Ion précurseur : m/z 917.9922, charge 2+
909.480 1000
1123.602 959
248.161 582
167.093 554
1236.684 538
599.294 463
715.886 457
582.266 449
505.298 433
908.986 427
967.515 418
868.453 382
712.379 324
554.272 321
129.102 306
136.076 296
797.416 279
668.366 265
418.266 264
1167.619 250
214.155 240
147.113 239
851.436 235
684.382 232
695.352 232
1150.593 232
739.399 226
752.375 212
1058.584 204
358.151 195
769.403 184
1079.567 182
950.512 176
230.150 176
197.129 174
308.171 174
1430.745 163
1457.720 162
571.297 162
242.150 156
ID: QLYH[Carbamidomethyl]LGVVEAYSGLTK
Certainty: high, 90%
PTMs: carbamidomethylation on H4; Formula: C84H131N21O25; Precursor error: +4.0 ppm; Cleavages seen: 12 of 15; From protein: ATP-dependent RNA helicase A (DHX9, Q08211); Protein positions: 249-264; Organism: Homo sapiens; Observed mass: 1833.970 Da; Stretches of unproven order: Q1-L2, V8-E9, G13-L14
Ion assignments: y1-18 at 129.102, imm Y at 136.076, y1 at 147.113, a2 at 214.155, y2-18 at 230.150, b2 at 242.150, y2 at 248.161, internal H[Carbamidomethyl]L at 308.171, internal YH[Carbamidomethyl] at 358.151, y4 at 418.266, y5 at 505.298, a4 at 571.297, b4-17 at 582.266, b4 at 599.294, y6 at 668.366, a5 at 684.382, b5-17 at 695.352, b5 at 712.379, y13^2 at 715.886, y7 at 739.399, b6-17 at 752.375, b6 at 769.403, y14^2 at 797.416, b7-17 at 851.436, parent-18^2 at 908.986, parent-17^2 at 909.480, b8-17 at 950.512, y9 at 967.515, y11 at 1123.602, b10-17 at 1150.593, b10 at 1167.619, y12 at 1236.684, b13-17 at 1457.720

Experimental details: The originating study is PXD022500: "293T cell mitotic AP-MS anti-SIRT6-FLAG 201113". The sample under study is from Homo sapiens. The sample: strain: HEK293T; material: cells; treatment: paclitaxel (mitotic arrest); time: mitosis; medium: DMEM with 10% fetal bovine serum; extract: anti-FLAG immunoprecipitation, in-gel digest. Proteolytic enzyme: trypsin. The spectra come from Q Exactive HF, and fragmentation was by HCD.